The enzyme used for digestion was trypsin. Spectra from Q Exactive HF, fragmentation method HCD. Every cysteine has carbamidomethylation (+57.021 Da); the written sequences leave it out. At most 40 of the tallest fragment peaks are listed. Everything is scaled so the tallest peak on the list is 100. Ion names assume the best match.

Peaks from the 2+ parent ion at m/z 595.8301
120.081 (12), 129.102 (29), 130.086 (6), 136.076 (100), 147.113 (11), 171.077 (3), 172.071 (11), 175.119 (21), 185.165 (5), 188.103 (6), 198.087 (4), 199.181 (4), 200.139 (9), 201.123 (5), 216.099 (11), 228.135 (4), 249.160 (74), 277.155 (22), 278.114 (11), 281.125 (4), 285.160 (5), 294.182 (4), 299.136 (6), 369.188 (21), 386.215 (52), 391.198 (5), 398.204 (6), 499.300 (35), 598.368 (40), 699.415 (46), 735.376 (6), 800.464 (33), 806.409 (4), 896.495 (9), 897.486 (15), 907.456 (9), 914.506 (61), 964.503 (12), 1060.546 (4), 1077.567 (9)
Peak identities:
136.076,Imm-Y
175.119,y1
188.103,internal NT-CO
198.087,internal NT-H2O
201.123,internal TV
216.099,internal NT
249.160,a2
277.155,b2
278.114,internal YN
369.188,y3-NH3
386.215,y3
391.198,b3
499.300,y4
598.368,y5
699.415,y6
800.464,y7
896.495,y8-H2O
897.486,y8-NH3
914.506,y8
1060.546,y9-NH3
1077.567,y9
Top candidate: LYNTTVIPNR (firm)
PTMs: none; Calculated monoisotopic mass: 1189.6455 Da; Cleavages seen: 8 of 9; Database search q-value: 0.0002; Measured neutral mass: 1189.646 Da; Order not shown by the fragments: P8-N9